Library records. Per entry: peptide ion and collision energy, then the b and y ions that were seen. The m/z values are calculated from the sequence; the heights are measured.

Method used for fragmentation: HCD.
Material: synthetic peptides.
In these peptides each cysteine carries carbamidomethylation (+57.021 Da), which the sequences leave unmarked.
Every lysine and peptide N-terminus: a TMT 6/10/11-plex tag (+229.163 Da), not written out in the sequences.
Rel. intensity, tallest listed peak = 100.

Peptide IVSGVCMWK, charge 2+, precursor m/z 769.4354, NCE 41
343.254 : 100% b1
376.276 : 63% y1
442.323 : 46% b2
529.355 : 25% b3
562.355 : 41% y2
586.376 : 47% b4
685.445 : 30% b5
693.396 : 16% y3
845.475 : 35% b6
853.426 : 23% y4
952.495 : 5% y5
976.516 : 12% b7
1009.516 : 10% y6
1096.548 : 19% y7
1162.595 : 3% b8
1195.616 : 16% y8

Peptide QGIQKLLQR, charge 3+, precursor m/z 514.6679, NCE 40
175.119 : 100% y1
265.176 : 1% y4++
303.178 : 10% y2
358.229 : 28% b1
415.250 : 35% b2
416.262 : 18% y3
443.805 : 3% y5++
507.329 : 91% b5++
507.835 : 58% y6++
528.334 : 29% b3
529.346 : 19% y4
563.871 : 54% b6++
564.377 : 43% y7++
592.887 : 27% y8++
620.413 : 23% b7++
656.393 : 18% b4
684.442 : 27% b8++
886.604 : 3% y5
1013.651 : 2% b5
1014.662 : 5% y6
1127.746 : 1% y7
1184.768 : 6% y8

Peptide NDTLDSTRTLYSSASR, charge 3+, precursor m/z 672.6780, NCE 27
175.119 : 28% y1
262.151 : 2% y2
333.188 : 3% y3
344.213 : 6% b1
420.220 : 5% y4
459.240 : 24% b2
507.252 : 13% y5
520.778 : 2% y9++
560.288 : 16% b3
566.793 : 9% b8++
571.302 : 3% y10++
614.818 : 100% y11++
617.317 : 4% b9++
670.315 : 24% y6
673.859 : 7% b10++
728.873 : 3% y13++
755.391 : 7% b11++
779.397 : 30% y14++
783.400 : 14% y7
788.399 : 59% b5
798.907 : 9% b12++
836.910 : 6% y15++
842.423 : 14% b13++
875.431 : 7% b6
877.942 : 10% b14++
884.447 : 24% y8
921.458 : 18% b15++
976.478 : 4% b7

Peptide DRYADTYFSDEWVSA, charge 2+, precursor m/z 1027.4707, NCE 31
177.087 : 7% y2
276.155 : 2% y3
345.197 : 5% b1
462.235 : 2% y4
501.298 : 2% b2
557.772 : 3% b7++
631.306 : 7% b8++
674.822 : 4% b9++
732.336 : 59% b10++
735.399 : 1% b4
796.857 : 100% b11++
850.426 : 17% b5
889.897 : 55% b12++
939.431 : 27% b13++
951.473 : 2% b6
982.947 : 8% b14++
1114.537 : 3% b7
1261.605 : 3% b8
1463.664 : 5% b10
1592.707 : 9% b11
1778.786 : 2% b12

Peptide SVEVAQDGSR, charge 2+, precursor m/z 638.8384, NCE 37
175.119 : 28% y1
317.202 : 17% b1
319.172 : 100% y3
416.271 : 13% b2
434.199 : 3% y4
545.313 : 33% b3
562.258 : 3% y5
633.295 : 8% y6
644.382 : 30% b4
715.419 : 24% b5
732.363 : 13% y7
843.477 : 10% b6
861.406 : 12% y8
958.504 : 39% b7
960.474 : 12% y9
1015.526 : 5% b8

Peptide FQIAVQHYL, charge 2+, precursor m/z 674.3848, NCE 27
295.165 : 9% y2
377.239 : 2% b1
432.224 : 24% y3
505.297 : 6% b2
527.306 : 100% b7++
560.283 : 5% y4
608.837 : 67% b8++
659.351 : 2% y5
689.418 : 13% b4
730.388 : 1% y6
788.487 : 13% b5
916.545 : 30% b6
1053.604 : 3% b7

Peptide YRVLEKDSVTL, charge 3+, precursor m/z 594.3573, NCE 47
132.102 : 86% y1
233.150 : 86% y2
275.171 : 100% b2++
324.705 : 14% b3++
381.247 : 14% b4++
393.234 : 64% b1
445.768 : 53% b5++
446.271 : 22% y6++
549.335 : 25% b2
567.334 : 50% y8++
624.397 : 19% b6++
681.911 : 94% b7++
725.427 : 19% b8++
761.487 : 22% b4
890.530 : 47% b5
891.535 : 25% y6
1020.577 : 6% y7
1133.661 : 11% y8

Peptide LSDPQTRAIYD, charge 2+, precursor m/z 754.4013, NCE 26
297.108 : 2% y2
343.254 : 6% b1
430.286 : 2% b2
514.290 : 4% b7++
545.313 : 100% b3
549.809 : 3% b8++
606.351 : 8% b9++
687.883 : 20% b10++
770.425 : 2% b5
963.489 : 90% y8
1078.516 : 1% y9
1165.548 : 5% y10